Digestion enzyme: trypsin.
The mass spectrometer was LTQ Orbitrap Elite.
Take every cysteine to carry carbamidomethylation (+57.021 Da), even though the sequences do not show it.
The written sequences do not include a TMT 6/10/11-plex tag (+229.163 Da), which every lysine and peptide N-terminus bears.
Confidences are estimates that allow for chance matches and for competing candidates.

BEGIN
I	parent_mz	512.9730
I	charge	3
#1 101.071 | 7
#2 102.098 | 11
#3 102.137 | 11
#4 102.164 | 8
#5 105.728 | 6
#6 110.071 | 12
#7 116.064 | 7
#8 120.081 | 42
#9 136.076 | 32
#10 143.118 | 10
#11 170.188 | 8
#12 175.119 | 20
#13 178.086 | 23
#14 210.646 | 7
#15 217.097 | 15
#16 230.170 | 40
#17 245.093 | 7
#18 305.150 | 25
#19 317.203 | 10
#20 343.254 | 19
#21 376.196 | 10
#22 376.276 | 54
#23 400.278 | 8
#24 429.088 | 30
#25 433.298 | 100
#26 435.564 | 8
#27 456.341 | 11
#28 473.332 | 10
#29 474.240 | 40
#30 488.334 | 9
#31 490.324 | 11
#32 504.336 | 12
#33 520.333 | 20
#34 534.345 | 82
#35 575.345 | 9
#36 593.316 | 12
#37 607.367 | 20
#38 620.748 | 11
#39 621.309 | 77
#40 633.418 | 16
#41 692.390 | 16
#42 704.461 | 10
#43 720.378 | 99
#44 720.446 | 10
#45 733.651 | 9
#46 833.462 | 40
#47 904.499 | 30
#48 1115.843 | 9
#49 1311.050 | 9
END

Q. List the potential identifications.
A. EDFVLAVTGK
Est. probability: 99%
Other contenders: -

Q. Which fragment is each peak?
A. 433.298 (y2) | 720.378 (b4) | 534.345 (y3) | 621.309 (b3) | 376.276 (y1) | 120.081 (imm. F) | 833.462 (b5) | 230.170 (tag ion) | 474.240 (b2) | 904.499 (b6) | 633.418 (y4) | 593.316 (a3)

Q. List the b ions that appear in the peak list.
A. b2, b3, b4, b5 and b6.

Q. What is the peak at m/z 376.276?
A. Ion: y1. m/z: 376.276. Corresponds to the last residue (K), charge 1+.

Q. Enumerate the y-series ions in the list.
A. y1, y2, y3 and y4.

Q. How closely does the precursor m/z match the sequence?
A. The m/z calculates to 512.9728, so the error is +0.4 ppm.